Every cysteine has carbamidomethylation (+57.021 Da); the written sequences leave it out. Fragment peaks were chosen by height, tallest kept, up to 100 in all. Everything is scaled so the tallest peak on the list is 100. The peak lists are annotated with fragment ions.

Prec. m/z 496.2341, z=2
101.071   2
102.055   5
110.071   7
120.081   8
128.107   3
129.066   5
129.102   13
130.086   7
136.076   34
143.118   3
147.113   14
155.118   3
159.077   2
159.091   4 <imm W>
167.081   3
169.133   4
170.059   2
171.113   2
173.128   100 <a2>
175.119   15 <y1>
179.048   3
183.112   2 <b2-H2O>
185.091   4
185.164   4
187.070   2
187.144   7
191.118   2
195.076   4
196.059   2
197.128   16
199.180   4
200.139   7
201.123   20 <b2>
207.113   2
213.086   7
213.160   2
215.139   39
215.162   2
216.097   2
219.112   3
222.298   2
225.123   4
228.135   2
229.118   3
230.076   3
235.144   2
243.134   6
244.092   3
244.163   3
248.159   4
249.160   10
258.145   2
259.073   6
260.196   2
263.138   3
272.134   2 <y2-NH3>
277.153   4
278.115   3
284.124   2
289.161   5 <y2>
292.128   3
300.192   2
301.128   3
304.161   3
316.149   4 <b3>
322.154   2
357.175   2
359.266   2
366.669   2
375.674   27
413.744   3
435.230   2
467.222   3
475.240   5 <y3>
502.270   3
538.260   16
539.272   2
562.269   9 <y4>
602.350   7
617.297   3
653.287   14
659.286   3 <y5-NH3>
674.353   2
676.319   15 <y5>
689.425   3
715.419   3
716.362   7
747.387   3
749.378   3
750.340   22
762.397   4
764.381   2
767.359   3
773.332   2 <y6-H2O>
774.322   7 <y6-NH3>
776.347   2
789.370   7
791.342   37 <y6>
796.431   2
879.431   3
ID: SLDNSWNR (confidence 99%)
Modified residues: none | Formula: C41H62N14O15 | Theoretical neutral mass: 990.4519 Da | Mass error: +1.8 ppm | Matched intensity: 34% | Cleavages seen: 6 of 7 | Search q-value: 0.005 | Measured neutral mass: 990.454 Da

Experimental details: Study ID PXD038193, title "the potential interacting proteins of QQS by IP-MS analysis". The biological source of the sample is Arabidopsis thaliana. Conditions of this sample: material: anthers; time: flower stage 12-15; genotype: QQS overexpression (35S:QQS-GFP); extract: anti-GFP immunoprecipitation. Peptides were produced with trypsin as the protease. Instrument = LTQ; fragmentation = HCD.